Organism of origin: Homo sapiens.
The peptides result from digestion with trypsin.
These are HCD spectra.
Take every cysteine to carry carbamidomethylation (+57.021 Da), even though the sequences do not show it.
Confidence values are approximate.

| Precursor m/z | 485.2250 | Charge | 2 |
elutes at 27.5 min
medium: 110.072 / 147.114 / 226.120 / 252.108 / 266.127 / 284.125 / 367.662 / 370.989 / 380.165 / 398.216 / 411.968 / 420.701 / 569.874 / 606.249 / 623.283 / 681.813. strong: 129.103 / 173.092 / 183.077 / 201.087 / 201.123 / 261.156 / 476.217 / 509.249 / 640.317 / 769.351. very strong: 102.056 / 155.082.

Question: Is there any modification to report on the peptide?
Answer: The answer is no.

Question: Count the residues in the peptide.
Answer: 8 residues in total.

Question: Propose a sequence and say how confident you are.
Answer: EAENQHNK
Confidence in the match: 0.99

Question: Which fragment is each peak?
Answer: y(1) 147.11, y(2) 261.16, y(3) 398.22, y(5) 640.32, y(6) 769.35, y(7)++ 420.70, b(2) 201.09, y(1)-H2O 129.10, y(4)-NH3 509.25, y(5)-NH3 623.28, b(2)-H2O 183.08, a(1) 102.06, a(2) 173.09, parent-H2O++ 476.22, int. HN 252.11, int. QH 266.13, H immonium 110.07

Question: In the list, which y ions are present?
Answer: y1, y2, y3, y5, y6 and y7.